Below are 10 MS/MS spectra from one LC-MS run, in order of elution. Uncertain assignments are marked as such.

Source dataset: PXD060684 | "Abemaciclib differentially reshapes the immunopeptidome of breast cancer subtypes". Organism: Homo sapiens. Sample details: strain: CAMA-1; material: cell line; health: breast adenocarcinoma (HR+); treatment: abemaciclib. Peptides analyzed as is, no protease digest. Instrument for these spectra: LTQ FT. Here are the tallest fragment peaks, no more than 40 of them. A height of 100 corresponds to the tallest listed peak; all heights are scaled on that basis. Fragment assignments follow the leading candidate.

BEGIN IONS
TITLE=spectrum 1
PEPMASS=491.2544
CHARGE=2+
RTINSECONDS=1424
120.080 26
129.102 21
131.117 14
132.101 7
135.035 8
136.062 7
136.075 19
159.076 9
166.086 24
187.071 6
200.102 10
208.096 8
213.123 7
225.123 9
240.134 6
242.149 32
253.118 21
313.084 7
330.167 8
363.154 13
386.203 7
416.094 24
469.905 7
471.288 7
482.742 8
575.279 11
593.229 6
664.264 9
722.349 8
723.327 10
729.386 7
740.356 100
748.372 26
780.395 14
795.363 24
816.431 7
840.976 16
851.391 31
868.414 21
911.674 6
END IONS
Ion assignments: y1 +F (166.086) | y2 +S (253.118) | y7 (740.356) | y8 +Q (868.414) | b2 +LQ (242.149) | b4 +KT (471.288) | b7 +GSN (729.386) | y7-H2O (722.349) | y7-NH3 (723.327) | y8-NH3 (851.391) | b2-NH3 (225.123) | precursor-NH3++ (482.742) | int(TG) (159.076) | immonium F (120.080)
Suggested sequence: LQKTGSNSF (almost certain)

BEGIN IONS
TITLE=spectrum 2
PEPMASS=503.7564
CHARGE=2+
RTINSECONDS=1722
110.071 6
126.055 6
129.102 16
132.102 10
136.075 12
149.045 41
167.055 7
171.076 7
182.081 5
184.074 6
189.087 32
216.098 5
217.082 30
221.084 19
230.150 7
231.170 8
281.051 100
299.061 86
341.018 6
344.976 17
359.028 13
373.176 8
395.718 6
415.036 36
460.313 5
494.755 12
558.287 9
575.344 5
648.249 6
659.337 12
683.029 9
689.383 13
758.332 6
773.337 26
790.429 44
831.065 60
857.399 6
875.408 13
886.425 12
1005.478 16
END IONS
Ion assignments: y1 +L (132.102) | y2 +V (231.170) | y4 +TK (460.313) | y5 +D (575.344) | y6 +N (689.383) | y7 +T (790.429) | y7++ (395.718) | b2 +SE (217.082) | b6 (648.249) | b8 +KV (875.408) | b7-H2O (758.332) | b8-H2O (857.399) | a2 (189.087) | precursor-H2O++ (494.755)
Suggested sequence: SETNDTKVL (almost certain)

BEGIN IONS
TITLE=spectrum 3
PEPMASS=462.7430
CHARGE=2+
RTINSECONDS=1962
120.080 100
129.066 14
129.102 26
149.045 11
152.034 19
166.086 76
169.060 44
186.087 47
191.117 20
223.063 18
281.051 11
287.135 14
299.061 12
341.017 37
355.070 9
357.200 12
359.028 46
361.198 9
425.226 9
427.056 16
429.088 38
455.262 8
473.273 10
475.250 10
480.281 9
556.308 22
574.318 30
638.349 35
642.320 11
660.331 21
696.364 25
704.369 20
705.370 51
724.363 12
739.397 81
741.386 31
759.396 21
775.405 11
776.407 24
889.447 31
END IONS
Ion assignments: y1 +F (166.086) | y4 +KSV (480.281) | y6 +GT (638.349) | y7 +T (739.397) | b2 +GQ (186.087) | b3 +T (287.135) | b7 (660.331) | b8 +V (759.396) | y7-H2O++ (361.198) | y8-H2O++ (425.226) | b2-NH3 (169.060) | b7-H2O (642.320) | b8-H2O (741.386) | immonium F (120.080)
Suggested sequence: GQTGTKSVF (almost certain)

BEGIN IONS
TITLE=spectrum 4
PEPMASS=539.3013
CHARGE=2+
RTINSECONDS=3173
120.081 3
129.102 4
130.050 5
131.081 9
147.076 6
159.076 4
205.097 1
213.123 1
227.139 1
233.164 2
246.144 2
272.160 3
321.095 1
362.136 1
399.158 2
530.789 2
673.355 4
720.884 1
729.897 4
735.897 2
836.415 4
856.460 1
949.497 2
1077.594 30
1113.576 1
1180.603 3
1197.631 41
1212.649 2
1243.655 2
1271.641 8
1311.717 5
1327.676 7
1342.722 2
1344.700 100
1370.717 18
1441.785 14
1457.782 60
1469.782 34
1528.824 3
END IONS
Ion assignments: y1 +W (205.097) | y7 (836.415) | y8 +L (949.497) | precursor-NH3++ (530.789) | precursor (1077.594)
Suggested sequence: KLSDIKSTW (more likely than not); or KLLSQDFVQ (less likely)
Another sequence also explains some of the peaks.

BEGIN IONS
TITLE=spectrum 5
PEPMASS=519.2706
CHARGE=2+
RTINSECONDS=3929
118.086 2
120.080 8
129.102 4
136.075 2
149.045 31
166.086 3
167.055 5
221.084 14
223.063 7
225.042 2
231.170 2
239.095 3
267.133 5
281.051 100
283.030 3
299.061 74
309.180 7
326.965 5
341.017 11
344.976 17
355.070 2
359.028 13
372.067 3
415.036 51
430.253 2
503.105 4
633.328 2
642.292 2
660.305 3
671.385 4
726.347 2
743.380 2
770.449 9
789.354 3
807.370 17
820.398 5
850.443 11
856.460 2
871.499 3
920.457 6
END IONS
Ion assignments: y1 +V (118.086) | y2 +L (231.170) | b6 (660.305) | b7 +F (807.370) | b8 +L (920.457) | b6-H2O (642.292) | b7-H2O (789.354) | b8-CH4SO (856.460) | immonium F (120.080)
Suggested sequence: KM[Oxidation]PEGTFLV (highly likely)

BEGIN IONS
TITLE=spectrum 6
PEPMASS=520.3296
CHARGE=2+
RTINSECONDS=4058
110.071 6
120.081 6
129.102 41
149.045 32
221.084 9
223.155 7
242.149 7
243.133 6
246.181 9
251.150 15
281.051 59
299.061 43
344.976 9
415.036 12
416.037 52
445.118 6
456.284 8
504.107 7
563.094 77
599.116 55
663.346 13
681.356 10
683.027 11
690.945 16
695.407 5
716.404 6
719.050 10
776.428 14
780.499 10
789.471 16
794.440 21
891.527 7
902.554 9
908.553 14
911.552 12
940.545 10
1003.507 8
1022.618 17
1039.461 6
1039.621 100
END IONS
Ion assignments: y4 (456.284) | y8 (911.552) | b7 (780.499) | b8 +Q (908.553) | y2-H2O (242.149) | y2-NH3 (243.133) | b8-NH3 (891.527)
Suggested sequence: KDVKLPVQL (highly likely)
Probable second peptide in the scan: HLTDITLKV/2 at m/z 520.31, with y2 (246.181) | b2 (251.150) | b6 (681.356) | y7 (789.471) | b7 (794.440) | y8 (902.554)

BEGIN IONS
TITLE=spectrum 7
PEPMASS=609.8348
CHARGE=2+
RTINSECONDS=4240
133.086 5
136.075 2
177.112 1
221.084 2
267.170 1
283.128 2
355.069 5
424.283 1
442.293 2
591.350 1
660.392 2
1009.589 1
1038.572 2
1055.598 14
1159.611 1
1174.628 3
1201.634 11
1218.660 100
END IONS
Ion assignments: y2 +TY (283.128) | b5 (660.392) | precursor (1218.660) | immonium Y (136.075)
Suggested sequence: RLFSRLYTY (highly likely)

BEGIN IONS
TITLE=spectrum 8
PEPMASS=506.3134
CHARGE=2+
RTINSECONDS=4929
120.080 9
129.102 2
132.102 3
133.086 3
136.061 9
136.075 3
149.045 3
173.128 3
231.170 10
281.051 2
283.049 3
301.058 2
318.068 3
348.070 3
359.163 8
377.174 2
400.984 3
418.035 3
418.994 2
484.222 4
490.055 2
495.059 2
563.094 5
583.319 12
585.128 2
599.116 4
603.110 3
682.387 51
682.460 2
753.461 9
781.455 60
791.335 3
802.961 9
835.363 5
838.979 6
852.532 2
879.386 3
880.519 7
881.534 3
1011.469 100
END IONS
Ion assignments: y1 +L (132.102) | y2 +V (231.170) | b6 (682.387) | b7 +V (781.455) | b8 +V (880.519) | a7 (753.461) | a8 (852.532)
Suggested sequence: DLLSPRVVL (less likely); or PNFLPLVVL (less likely)
Another sequence also explains some of the peaks.

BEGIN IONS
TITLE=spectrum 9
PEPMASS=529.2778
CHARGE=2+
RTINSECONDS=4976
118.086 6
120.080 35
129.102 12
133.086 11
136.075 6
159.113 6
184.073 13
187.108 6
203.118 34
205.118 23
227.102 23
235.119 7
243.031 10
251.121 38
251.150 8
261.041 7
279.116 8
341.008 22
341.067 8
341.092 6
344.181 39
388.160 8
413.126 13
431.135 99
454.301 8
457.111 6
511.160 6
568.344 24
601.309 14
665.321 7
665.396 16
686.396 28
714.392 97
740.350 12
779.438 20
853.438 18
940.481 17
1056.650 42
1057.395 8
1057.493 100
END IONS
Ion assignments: y1 +V (118.086) | y2 +S (205.118) | y5 +HLI (568.344) | y6 +P (665.396) | y7 +N (779.438) | b2 +FM (279.116) | b6 (740.350) | b7 +I (853.438) | y2-H2O (187.108) | a2 (251.121) | immonium F (120.080)
Suggested sequence: FMNPHLISV (almost certain)

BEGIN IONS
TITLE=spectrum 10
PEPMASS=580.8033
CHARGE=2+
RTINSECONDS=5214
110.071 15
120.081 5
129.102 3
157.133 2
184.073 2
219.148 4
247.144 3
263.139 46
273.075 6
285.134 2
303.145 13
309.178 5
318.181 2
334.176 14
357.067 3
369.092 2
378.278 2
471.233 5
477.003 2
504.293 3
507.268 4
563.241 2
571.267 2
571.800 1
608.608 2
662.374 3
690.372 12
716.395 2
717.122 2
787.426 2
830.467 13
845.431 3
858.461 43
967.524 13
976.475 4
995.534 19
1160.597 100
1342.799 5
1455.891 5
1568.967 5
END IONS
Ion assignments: y2 +HF (303.145) | y4 +PA (471.233) | b4 (504.293) | b5 +W (690.372) | b6 +P (787.426) | b7 +A (858.461) | y2-H2O (285.134) | a5 (662.374) | a7 (830.467) | precursor-H2O++ (571.800) | precursor (1160.597) | immonium H (110.071) | immonium F (120.081)
Suggested sequence: RTFVWPAHF (almost certain)